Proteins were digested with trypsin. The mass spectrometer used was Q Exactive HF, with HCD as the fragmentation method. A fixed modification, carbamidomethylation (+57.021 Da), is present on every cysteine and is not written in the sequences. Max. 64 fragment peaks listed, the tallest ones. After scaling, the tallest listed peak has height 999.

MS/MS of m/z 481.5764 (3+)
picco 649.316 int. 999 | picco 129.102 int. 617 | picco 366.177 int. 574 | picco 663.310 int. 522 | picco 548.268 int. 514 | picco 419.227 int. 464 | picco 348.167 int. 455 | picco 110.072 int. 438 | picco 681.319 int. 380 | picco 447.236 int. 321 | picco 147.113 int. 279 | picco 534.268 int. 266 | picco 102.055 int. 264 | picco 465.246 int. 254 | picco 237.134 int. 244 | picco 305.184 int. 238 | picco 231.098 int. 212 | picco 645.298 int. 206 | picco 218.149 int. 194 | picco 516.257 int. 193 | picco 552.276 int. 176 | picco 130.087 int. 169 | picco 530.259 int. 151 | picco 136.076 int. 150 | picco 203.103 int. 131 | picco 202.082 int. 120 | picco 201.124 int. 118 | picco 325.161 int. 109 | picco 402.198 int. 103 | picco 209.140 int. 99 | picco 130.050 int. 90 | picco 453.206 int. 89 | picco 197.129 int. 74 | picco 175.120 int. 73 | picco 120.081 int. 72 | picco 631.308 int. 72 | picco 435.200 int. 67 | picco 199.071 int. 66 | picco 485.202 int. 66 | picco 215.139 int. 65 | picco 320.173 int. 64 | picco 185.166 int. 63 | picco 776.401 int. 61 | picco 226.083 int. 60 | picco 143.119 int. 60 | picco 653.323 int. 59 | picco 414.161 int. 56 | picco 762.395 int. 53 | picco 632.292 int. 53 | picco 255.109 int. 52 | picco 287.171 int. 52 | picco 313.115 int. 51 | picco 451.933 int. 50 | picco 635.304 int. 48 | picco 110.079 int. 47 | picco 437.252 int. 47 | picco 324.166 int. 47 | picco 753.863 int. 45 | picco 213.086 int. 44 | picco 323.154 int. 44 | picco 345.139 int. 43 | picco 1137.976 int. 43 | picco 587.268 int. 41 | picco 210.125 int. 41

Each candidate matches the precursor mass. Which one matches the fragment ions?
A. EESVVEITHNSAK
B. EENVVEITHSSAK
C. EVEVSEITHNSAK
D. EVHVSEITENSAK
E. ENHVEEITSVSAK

D
Matched b and y ions stand at 4 for A, 3 for B, 4 for C, 12 for D and 3 for E.

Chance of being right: 0.99
Marked peaks:
147.11	y1
218.15	y2
305.18	y3
419.23	y4
548.27	y5
649.32	y6
325.16	y6++
762.40	y7
366.18	b3
465.25	b4
552.28	b5
681.32	b6
129.10	y1-H2O
130.09	y1-NH3
287.17	y3-H2O
402.20	y4-NH3
530.26	y5-H2O
631.31	y6-H2O
632.29	y6-NH3
348.17	b3-H2O
447.24	b4-H2O
534.27	b5-H2O
663.31	b6-H2O
776.40	b7-H2O
102.06	a1
201.12	a2
437.25	a4
653.32	a6
197.13	IT-H2O internal
202.08	NS internal
203.10	TE-CO internal
209.14	VH-CO internal
213.09	TE-H2O internal
215.14	IT internal
231.10	TE internal
237.13	VH internal
324.17	HVS internal
345.14	TEN internal
453.21	HVSE internal
110.07	immonium H